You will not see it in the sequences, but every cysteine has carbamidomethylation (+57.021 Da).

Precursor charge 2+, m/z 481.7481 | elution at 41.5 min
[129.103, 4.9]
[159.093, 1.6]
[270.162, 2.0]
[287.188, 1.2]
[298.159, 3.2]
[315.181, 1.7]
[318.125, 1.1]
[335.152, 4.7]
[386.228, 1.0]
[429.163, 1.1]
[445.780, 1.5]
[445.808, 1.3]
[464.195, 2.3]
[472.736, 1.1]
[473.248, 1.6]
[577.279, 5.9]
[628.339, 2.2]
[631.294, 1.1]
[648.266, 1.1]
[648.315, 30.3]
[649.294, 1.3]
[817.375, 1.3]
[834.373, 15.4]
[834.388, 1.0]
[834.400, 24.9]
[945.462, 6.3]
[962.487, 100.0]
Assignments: 159.093 [immonium W], 287.188 [a2+], 298.159 [b2-NH3+], 315.181 [b2+], 318.125 [y2-NH3+], 335.152 [y2+], 464.195 [y3+], 472.736 [parent-H2O++], 577.279 [y4+], 628.339 [b5+], 631.294 [y5-NH3+], 648.315 [y5+], 817.375 [y6-NH3+], 834.388 [y6+], 962.487 [parent+]
Likeliest peptide: KWALECR
Assignment confidence: 0.99
Lower-ranked matches: none found
Mods: only the fixed ones | Monoisotopic mass: 961.4804 Da | Bonds covered: 5 of 6 | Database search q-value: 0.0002 | Organism: Fasciola hepatica | Neutral mass: 961.482 Da | Order not fixed by the main ion series: C6-R7

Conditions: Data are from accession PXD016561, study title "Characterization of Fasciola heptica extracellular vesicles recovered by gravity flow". The sample material stems from Fasciola hepatica. The study characterises the protein cargo of extracellular vesicles released in vitro by adult Fasciola hepatica and isolated by a gravity flow dialysis method, comparing it with vesicles from differential centrifugation, and tests their immunomodulatory effects on murine dendritic cells. The deposited data are a shotgun proteomics identification of the gravity-flow vesicles. Conditions of this sample: material: extracellular vesicles from excretory-secretory products; time: adult stage, 5 h culture; extract: gravity flow dialysis isolation. Protease for the digest: trypsin.